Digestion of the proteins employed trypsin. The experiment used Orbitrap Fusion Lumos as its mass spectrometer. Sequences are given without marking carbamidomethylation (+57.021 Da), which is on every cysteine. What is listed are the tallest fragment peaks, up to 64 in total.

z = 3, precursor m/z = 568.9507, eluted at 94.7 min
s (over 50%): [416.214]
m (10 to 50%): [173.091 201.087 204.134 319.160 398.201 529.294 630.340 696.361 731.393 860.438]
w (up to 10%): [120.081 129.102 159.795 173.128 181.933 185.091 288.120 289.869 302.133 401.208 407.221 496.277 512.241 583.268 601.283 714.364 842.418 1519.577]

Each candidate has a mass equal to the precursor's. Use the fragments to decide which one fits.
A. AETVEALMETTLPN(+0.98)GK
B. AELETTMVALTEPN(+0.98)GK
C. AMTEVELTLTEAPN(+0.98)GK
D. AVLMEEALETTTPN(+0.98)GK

Option A: AETVEALMETTLPN(+0.98)GK.

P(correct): 0.99
Assigned peaks:
* 204.134 = y2
* 319.160 = y3
* 416.214 = y4
* 529.294 = y5
* 630.340 = y6
* 731.393 = y7
* 860.438 = y8
* 201.087 = b2
* 302.133 = b3
* 401.208 = b4
* 601.283 = b6
* 714.364 = b7
* 129.102 = y1-H2O
* 398.201 = y4-H2O
* 842.418 = y8-H2O
* 512.241 = b5-H2O
* 583.268 = b6-H2O
* 696.361 = b7-H2O
* 173.091 = a2